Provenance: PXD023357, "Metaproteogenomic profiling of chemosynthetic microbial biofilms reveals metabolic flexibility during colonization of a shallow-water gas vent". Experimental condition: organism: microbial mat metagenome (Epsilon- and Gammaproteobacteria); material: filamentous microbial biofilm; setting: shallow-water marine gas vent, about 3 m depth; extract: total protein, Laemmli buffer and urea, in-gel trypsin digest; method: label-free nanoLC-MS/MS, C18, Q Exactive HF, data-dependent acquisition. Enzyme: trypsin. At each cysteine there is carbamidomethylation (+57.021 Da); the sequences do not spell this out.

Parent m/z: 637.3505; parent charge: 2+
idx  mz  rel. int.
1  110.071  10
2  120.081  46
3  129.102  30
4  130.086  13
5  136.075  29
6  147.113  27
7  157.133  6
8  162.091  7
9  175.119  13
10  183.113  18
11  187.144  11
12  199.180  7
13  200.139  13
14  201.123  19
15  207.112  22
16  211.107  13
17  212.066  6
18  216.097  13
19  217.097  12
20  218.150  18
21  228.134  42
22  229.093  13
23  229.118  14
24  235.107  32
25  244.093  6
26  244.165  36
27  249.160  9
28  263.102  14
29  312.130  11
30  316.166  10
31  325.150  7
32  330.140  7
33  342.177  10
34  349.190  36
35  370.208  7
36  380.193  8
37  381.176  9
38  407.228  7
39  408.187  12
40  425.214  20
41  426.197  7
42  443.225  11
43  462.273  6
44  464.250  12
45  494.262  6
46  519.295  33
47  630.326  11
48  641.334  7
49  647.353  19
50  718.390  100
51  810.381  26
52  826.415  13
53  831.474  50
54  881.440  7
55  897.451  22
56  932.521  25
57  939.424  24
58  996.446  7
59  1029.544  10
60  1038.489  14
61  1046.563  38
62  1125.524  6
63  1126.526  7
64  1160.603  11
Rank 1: INNTIAQGIMAK
ID confidence: confident, 99%
PTMs: none
Molecular formula: C54H96N16O17S
Precursor mass error: +0.3 ppm
Explained intensity: 56%
Assigned peaks: y7 718.390, y8 831.474, b2 228.134, y10 1046.563, y3 349.190, y5 519.295, y1-H2O 129.102, y1 147.113, y9 932.521, b4-H2O 425.214, y6 647.353, y2-NH3 201.123, y2 218.150, b2-NH3 211.107, a2 200.139, internal NT 216.097, internal NN 229.093, y1-NH3 130.086, y11 1160.603, internal NNT-H2O 312.130, y6-NH3 630.326, b4 443.225, b3 342.177, y10-NH3 1029.544, internal IMA 316.166, internal IAQG 370.208, internal NNT 330.140, b4-NH3 426.197, b3-NH3 325.150, y4 462.273